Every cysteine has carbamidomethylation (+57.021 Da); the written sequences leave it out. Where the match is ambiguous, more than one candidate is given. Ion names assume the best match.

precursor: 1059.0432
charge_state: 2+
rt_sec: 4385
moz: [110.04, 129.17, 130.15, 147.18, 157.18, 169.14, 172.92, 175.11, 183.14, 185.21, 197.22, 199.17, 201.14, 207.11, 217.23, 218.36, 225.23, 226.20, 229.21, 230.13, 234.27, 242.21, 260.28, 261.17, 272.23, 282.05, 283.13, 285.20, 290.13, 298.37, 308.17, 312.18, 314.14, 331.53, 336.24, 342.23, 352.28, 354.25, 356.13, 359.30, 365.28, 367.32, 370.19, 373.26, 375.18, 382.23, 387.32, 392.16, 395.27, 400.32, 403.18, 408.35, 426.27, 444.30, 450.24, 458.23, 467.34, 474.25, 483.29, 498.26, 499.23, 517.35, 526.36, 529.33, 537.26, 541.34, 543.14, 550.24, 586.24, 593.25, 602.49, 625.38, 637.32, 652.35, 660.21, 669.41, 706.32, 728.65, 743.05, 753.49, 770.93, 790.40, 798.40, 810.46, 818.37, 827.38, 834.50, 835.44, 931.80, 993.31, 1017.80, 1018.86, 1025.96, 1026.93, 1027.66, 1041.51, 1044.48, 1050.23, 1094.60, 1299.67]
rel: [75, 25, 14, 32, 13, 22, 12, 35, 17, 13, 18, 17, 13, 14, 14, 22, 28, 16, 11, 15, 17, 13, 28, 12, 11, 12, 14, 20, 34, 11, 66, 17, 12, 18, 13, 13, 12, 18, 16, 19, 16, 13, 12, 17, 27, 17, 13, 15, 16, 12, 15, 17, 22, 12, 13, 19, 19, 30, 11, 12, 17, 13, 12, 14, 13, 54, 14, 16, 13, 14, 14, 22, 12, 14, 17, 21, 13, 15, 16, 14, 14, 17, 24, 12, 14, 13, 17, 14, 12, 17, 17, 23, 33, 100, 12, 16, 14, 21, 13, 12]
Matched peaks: 147.18 -> y1; 260.28 -> y2; 373.26 -> y3; 444.30 -> y4; 541.34 -> y5; 669.41 -> y6; 798.40 -> y7; 1044.48 -> y9; 1299.67 -> y12; 359.30 -> b4; 474.25 -> b5; 660.21 -> b7; 818.37 -> b9; 129.17 -> y1-H2O; 242.21 -> y2-H2O; 426.27 -> y4-H2O; 230.13 -> a3; 517.35 -> a6; 790.40 -> a9; 1050.23 -> precursor-H2O++
Plausible peptides:
  SGITDADSAAALM[Oxidation]VEQPAIIK (secure)
Modified residues: oxidation on M13
Theoretical neutral mass: 2116.0722 Da
Backbone bonds with an ion: 12 of 20
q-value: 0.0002
Precursor neutral mass: 2116.072 Da

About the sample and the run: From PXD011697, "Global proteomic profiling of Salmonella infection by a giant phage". The sample: organism: Salmonella enterica serovar Typhimurium; material: cells; medium: M9CA medium with glucose. Enzyme used for proteolysis: trypsin. Instrument: Orbitrap Fusion Lumos. MS2 resolution: low (0.5 m/z tolerance).